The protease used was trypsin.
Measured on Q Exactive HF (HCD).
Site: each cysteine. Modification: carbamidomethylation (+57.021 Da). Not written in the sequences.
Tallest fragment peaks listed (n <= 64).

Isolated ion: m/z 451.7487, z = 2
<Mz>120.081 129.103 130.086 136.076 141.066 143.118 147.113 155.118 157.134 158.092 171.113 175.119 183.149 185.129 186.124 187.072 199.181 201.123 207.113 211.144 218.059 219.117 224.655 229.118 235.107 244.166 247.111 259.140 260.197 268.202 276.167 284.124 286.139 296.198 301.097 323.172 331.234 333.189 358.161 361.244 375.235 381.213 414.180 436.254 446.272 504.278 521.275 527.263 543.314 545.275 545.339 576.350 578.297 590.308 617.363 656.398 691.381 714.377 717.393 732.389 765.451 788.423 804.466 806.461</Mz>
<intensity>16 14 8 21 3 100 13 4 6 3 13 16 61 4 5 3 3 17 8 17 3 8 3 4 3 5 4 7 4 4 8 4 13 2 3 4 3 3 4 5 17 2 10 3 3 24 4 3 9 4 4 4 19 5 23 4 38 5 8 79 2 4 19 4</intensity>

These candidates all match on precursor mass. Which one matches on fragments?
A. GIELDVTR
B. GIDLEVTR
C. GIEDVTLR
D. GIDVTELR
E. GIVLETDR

Answer: B
Matched b and y ions per candidate: 5 for A, 8 for B, 3 for C, 5 for D and 3 for E.

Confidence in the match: 0.99
Peak assignments: 143.118 (a(2)) | 732.389 (y(6)) | 504.278 (y(4)) | 617.363 (y(5)) | 375.235 (y(3)) | 201.123 (VT internal) | 175.119 (y(1)) | 286.139 (b(3)) | 171.113 (b(2)) | 276.167 (y(2)) | 259.140 (y(2)-NH3) | 714.377 (y(6)-H2O) | 229.118 (ID internal) | 358.161 (DLE internal) | 158.092 (y(1)-NH3) | 381.213 (b(4)-H2O)